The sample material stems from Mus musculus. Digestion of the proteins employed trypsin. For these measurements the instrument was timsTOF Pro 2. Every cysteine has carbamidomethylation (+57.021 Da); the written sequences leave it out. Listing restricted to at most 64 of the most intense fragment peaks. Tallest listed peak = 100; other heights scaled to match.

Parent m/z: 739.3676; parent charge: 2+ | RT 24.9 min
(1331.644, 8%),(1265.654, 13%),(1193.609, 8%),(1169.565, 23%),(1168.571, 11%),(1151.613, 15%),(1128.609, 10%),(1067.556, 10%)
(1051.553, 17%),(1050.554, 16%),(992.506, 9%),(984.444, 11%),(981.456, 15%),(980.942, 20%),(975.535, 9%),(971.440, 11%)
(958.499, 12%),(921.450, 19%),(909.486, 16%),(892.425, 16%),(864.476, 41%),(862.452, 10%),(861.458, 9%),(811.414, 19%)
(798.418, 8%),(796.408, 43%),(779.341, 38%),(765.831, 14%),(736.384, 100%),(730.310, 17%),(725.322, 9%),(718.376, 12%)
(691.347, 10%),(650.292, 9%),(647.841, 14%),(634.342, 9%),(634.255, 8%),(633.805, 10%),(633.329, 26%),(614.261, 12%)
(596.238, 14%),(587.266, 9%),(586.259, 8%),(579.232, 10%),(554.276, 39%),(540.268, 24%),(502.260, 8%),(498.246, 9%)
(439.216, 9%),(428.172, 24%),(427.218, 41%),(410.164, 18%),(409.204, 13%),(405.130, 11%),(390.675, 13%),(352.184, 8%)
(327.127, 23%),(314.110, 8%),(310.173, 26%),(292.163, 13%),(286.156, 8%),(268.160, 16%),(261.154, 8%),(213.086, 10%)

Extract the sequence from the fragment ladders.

The precursor m/z of 739.3676 at charge 2+ translates to a neutral mass of 1476.721 Da.

y series, C-terminal residue first, counted from water plus a proton (19.018):
y2 310.173: +291.155 = a gap, perhaps K + Y
y3 439.216: +129.043 = E
y4 540.268: +101.052 = T
y6 736.384: +196.116 = a gap, perhaps P + V
y7 864.476: +128.092 = K
y8 1050.554: +186.078 = W
y9 1151.613: +101.059 = T
y10 1265.654: +114.041 = N
Last y ion to whole peptide (MH+): 212.07 = a gap, perhaps D + P

Starting from a proton (1.007), the b series reads from the N-terminus:
b2 213.086: +212.079 = a gap, perhaps D + P
b3 327.127: +114.041 = N
b4 428.172: +101.045 = T
b5 614.261: +186.089 = W
b ion 1168.571: +554.310 = residues left unassigned
b ion 1331.644: +163.073 = Y
Last b -> MH+ - H2O (whole peptide): 128.07 = K

From these steps alone: [212.079 Da]NTWK[196.116 Da]TEYK.

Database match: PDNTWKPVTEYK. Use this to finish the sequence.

212.079 Da is PD, whose residues add up to 212.080.
196.116 Da is PV, whose residues add up to 196.121.
The peptide's calculated mass is 1476.725 Da.

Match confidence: secure
Labelled peaks: 310.17 -> y2, 439.22 -> y3, 540.27 -> y4, 736.38 -> y6, 864.48 -> y7, 1050.55 -> y8, 1151.61 -> y9, 1265.65 -> y10, 633.33 -> y10(2+), 213.09 -> b2, 327.13 -> b3, 428.17 -> b4, 614.26 -> b5, 1168.57 -> b10, 1331.64 -> b11, 292.16 -> y2-H2O, 718.38 -> y6-H2O, 410.16 -> b4-H2O, 596.24 -> b5-H2O, 725.32 -> b6-NH3, 921.45 -> b8-NH3, 586.26 -> a5, 427.22 -> int(PVTE), 1051.55 -> y8 13C